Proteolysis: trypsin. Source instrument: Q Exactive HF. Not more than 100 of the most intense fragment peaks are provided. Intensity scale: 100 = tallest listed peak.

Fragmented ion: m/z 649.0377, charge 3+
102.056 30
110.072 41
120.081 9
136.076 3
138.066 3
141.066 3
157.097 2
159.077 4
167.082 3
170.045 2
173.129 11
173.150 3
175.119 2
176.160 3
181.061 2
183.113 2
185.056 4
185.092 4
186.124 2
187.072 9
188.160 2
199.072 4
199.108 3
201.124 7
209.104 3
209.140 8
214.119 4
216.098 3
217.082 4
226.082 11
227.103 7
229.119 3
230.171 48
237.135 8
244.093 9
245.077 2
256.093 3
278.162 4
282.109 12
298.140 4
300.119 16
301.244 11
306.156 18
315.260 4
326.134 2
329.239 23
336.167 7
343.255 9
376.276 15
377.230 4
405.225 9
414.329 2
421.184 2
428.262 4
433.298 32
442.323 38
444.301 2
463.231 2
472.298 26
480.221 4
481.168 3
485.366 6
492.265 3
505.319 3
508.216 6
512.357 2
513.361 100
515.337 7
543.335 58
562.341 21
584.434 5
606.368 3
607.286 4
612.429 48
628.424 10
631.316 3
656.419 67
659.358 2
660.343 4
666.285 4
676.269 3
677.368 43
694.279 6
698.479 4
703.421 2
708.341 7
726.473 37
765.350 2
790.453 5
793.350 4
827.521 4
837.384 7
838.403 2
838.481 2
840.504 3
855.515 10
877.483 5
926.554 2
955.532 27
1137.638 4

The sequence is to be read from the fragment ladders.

Precursor neutral mass is 1944.091 Da (m/z 649.0377, charge state 3+).

y ladder, starting at 19.018 for water plus a proton, read from the C-terminus:
y1 376.276: +357.258 = K(+229.16)
y2 433.298: +57.022 = G
y3 562.341: +129.043 = E
y4 677.368: +115.027 = D
y5 790.453: +113.085 = L/I
y6 877.483: +87.030 = S
From: last y ion; to: whole peptide (MH+); difference: 1067.62 = a gap that this step does not resolve

Beginning at a proton (1.007), read the b ions from the N-terminus:
b1 343.255: +342.248 = L/I with the terminal +229.16
b2 472.298: +129.043 = E
b3 543.335: +71.037 = A
b4 656.419: +113.084 = L/I
b6 840.504: +184.085 = maybe P + S; order not shown
b7 955.532: +115.028 = D

b 955.532 plus y 877.483 differs from the neutral mass plus two protons by 113.09 = L/I

From these steps alone: (+229.16)-LEAL[184.085]DLSLDEGK(+229.16). L is written for L/I.

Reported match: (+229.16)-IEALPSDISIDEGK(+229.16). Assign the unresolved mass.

184.085 Da is PS, whose residues add up to 184.085.
The peptide's calculated mass is 1944.082 Da.

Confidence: 99%
Interpreted peaks:
m/z 656.419: b4
m/z 543.335: b3
m/z 230.171: cleaved tag
m/z 677.368: y4
m/z 433.298: y2
m/z 102.056: immonium E
m/z 955.532: b7
m/z 472.298: b2
m/z 562.341: y3
m/z 300.119: int(PSD)
m/z 376.276: y1
m/z 282.109: int(PSD-H2O)
m/z 628.424: a4
m/z 343.255: b1
m/z 515.337: a3
m/z 790.453: y5
m/z 877.483: y6
m/z 315.260: a1
m/z 1137.638: b9-H2O
m/z 660.343: y4-NH3
m/z 840.504: b6
m/z 444.301: a2
m/z 659.358: y4-H2O